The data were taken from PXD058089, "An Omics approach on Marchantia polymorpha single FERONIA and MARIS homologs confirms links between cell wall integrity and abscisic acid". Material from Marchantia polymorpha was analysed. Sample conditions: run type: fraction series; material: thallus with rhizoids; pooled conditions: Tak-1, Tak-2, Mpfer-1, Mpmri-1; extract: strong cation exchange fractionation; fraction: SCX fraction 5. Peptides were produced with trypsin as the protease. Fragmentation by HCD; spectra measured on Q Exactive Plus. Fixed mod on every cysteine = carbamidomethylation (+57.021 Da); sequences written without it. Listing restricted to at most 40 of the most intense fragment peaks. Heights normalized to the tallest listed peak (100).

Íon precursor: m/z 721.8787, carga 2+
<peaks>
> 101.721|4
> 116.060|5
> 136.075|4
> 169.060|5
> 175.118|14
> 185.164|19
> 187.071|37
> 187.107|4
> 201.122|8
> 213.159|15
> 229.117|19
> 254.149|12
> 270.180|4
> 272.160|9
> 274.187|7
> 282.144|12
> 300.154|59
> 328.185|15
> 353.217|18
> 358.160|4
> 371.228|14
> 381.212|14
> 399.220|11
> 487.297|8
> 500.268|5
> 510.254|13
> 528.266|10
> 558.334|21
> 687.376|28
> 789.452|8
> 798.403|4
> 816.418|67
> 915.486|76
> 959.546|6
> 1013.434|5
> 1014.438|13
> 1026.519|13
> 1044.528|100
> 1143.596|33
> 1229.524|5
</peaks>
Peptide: EGLVEVEEANVVR, probability 99%
PTMs: none
Cleavages seen: 10 of 12
From protein: Uncharacterized protein (Mp_1g10310, A0AAF6ANL3)
Location: 920-932
Organism: Marchantia polymorpha
Observed mass: 1441.743 Da
Residues the ladder does not order: E1-G2, N10-V11
Peaks accounted for: y1+ = 175.118; y2+ = 274.187; y4+ = 487.297; y5+ = 558.334; y6+ = 687.376; y7+ = 816.418; y8+ = 915.486; y9+ = 1044.528; y10+ = 1143.596; b2+ = 187.071; b3+ = 300.154; b4+ = 399.220; b5+ = 528.266; y7-H2O+ = 798.403; y9-H2O+ = 1026.519; b2-H2O+ = 169.060; b3-H2O+ = 282.144; b4-H2O+ = 381.212; b5-H2O+ = 510.254; a3+ = 272.160; a4+ = 371.228; a5+ = 500.268; internal-LV-CO = 185.164; internal-VE-CO = 201.122; internal-LV = 213.159; internal-VE = 229.117; internal-GLV = 270.180; internal-VEV = 328.185; internal-EVE = 358.160